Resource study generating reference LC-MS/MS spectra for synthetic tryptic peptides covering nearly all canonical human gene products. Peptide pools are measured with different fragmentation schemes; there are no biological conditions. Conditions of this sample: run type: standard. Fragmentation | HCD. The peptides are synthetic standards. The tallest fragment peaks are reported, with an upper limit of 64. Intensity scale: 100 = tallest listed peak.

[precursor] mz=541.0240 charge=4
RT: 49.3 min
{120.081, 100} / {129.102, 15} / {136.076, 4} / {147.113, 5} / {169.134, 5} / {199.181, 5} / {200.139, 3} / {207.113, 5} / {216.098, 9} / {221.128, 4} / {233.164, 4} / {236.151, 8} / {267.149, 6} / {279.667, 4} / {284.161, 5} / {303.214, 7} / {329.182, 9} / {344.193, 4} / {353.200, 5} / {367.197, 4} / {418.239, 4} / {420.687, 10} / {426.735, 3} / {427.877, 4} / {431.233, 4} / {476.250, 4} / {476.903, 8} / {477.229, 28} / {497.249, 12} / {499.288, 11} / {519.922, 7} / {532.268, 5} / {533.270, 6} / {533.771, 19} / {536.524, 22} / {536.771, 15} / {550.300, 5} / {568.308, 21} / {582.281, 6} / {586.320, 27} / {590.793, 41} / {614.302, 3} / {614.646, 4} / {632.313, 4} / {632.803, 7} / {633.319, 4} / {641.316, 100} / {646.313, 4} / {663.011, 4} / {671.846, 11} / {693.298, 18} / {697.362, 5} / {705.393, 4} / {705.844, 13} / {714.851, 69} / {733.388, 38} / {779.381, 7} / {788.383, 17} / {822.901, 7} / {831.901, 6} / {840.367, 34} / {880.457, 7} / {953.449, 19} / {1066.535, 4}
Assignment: SSKPVSFFTNLLFC(cam)DDRK (0.99)
Mods: carbamidomethylation on C14
Chemical formula: C97H149N25O29S
Monoisotopic mass: 2160.0674 Da
Error: -0.2 ppm
Share of listed intensity explained: 85%
Bond coverage: 14 of 17
Observed mass: 2160.067 Da
Fragment ions: 120.081 -> immonium F; 129.102 -> y1-H2O; 147.113 -> y1; 216.098 -> int TN; 284.161 -> int PVS; 303.214 -> y2; 329.182 -> int TNL; 367.197 -> b7++; 418.239 -> y3; 420.687 -> y6++; 427.877 -> y10+++; 476.250 -> int FTNL; 476.903 -> y11+++; 477.229 -> y7++; 499.288 -> b5; 533.270 -> y4; 533.771 -> y8++; 536.524 -> precursor-H2O++++; 536.771 -> precursor-NH3++++; 568.308 -> b6-H2O; 582.281 -> y9-NH3++; 586.320 -> b6; 590.793 -> y9++; 632.313 -> y10-H2O++; 632.803 -> y10-NH3++; 641.316 -> y10++; 663.011 -> y16+++; 693.298 -> y5; 705.393 -> a7; 705.844 -> y11-H2O++; 714.851 -> y11++; 733.388 -> b7; 779.381 -> y12-H2O++; 788.383 -> y12++; 822.901 -> y13-H2O++; 831.901 -> y13++; 840.367 -> y6; 880.457 -> b8; 953.449 -> y7; 1066.535 -> y8